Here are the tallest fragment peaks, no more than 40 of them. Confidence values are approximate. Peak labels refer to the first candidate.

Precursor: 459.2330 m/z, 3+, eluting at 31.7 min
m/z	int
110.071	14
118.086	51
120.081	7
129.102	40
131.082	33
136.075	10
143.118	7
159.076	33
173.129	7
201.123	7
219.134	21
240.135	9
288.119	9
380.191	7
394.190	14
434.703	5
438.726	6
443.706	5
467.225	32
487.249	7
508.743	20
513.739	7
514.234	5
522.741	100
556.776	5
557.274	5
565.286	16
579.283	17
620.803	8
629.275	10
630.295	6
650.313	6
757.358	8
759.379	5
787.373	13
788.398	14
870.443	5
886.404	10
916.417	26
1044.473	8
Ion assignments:
110.071 → immonium H
118.086 → y1
131.082 → a2
136.075 → immonium Y
159.076 → b2
201.123 → y2-H2O
219.134 → y2
288.119 → b3
394.190 → b7++
487.249 → b5
513.739 → b9-H2O++
522.741 → b9++
579.283 → b10++
620.803 → b11-H2O++
650.313 → b6
759.379 → a7
787.373 → b7
916.417 → b8
1044.473 → b9
Proposed sequence: SAEKAYHEQLTV 0.99
PTMs: none | Elemental formula: C60H94N16O21 | Mass error: -0.6 ppm | Matched intensity: 63% | Backbone bonds with an ion: 9 of 11 | From protein: Tubulin alpha-1C chain (TUBA1C, Q9BQE3) | Residues: 277-288 | Residues the ladder does not order: S1-A2, K4-A5

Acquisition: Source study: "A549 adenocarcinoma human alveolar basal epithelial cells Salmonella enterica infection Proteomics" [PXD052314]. The study's record names Escherichia coli and Homo sapiens. Sample details: strain: A549; material: cells. Undigested sample; no protease applied. The instrument was Orbitrap Exploris 480, and the fragmentation method was HCD.